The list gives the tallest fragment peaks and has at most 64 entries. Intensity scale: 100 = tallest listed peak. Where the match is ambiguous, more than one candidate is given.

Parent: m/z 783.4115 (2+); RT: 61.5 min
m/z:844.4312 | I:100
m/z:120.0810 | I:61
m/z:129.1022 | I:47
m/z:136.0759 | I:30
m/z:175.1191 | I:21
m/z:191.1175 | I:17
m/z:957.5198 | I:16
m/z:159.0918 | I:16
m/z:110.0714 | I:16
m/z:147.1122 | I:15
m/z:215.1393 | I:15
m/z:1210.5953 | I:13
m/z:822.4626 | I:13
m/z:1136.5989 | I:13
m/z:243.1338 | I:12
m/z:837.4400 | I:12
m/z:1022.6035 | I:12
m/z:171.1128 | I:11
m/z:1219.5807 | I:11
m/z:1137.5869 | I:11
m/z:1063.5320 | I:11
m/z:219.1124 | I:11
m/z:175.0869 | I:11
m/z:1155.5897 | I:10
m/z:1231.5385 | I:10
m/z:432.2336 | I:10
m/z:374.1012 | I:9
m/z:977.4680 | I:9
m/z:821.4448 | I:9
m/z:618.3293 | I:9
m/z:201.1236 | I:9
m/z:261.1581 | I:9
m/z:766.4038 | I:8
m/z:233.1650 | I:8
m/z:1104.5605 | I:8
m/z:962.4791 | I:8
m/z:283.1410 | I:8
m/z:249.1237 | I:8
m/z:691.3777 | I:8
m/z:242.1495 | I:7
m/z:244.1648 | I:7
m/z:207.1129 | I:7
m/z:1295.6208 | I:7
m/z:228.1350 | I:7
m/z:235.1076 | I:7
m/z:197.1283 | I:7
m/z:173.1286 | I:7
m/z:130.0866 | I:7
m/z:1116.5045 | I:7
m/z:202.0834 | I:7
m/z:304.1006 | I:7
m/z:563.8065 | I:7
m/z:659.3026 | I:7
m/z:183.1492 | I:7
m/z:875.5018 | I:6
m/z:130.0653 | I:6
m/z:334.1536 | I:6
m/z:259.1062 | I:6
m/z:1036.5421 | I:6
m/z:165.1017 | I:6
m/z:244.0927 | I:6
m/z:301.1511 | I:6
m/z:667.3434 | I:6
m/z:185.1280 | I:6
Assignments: 120.08 -> F immonium, 175.12 -> y1+, 215.14 -> a2+, 243.13 -> b2+, 691.38 -> y6+, 962.48 -> y9+, 1063.53 -> y10+, 1210.60 -> y11+
Possible sequences:
- EIIFTGDVLNTTSR (90%)
Molecular formula: C68H112N18O24; Calculated monoisotopic mass: 1564.8097 Da; Explained intensity: 19%; Stretches of unproven order: E1-I2, G6-V8, L9-S13

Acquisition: Source species: Maribacter sp. MAR_2009_72. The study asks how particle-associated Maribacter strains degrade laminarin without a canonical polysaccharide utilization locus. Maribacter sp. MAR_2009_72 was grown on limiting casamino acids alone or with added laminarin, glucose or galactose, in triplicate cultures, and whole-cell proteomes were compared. Recorded for this sample: strain: MAR_2009_72 (DSM 29384); material: cells; medium: HaHa_100V with 0.3 g/L casamino acids; treatment: galactose; dose: 2 g/L; time: harvest at OD600 0.25. Proteolysis was carried out with trypsin. Instrument and fragmentation method: Q Exactive HF, HCD.